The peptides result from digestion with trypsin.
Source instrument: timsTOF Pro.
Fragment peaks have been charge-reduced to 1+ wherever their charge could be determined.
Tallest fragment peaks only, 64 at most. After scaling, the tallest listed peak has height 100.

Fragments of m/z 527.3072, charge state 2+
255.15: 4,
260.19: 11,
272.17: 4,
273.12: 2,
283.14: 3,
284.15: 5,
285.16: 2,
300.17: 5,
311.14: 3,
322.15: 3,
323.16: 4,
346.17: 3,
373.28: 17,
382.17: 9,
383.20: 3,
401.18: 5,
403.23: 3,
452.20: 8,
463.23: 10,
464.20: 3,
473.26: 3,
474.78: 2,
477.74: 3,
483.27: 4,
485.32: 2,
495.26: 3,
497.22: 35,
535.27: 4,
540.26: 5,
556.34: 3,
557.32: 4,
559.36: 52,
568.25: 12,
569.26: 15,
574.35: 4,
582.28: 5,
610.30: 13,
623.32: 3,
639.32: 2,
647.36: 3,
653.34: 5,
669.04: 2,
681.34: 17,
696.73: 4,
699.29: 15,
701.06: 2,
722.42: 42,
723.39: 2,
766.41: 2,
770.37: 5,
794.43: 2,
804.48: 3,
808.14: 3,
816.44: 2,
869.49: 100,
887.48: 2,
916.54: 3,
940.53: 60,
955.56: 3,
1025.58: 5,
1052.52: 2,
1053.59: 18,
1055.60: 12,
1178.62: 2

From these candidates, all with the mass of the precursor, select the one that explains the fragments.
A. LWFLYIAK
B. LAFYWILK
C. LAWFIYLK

Selected: B, LAFYWILK. b and y ion matches: 3 for A, 9 for B and 4 for C.

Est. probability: 0.99
Fragment ions:
| m/z | ion |
|---|---|
| 869.49 | y6 |
| 940.53 | y7 |
| 559.36 | y4 |
| 722.42 | y5 |
| 497.22 | int(FYW) |
| 373.28 | y3 |
| 681.34 | b5 |
| 610.30 | int(FYWI) |
| 568.25 | int(AFYW) |
| 260.19 | y2 |
| 463.23 | int(YWI) |
| 382.17 | int(AFY) |
| 300.17 | int(WI) |
| 653.34 | a5 |
| 272.17 | int(WI-CO) |
| 311.14 | int(FY) |
| 283.14 | int(FY-CO) |
| 495.26 | b4 |
| 794.43 | b6 |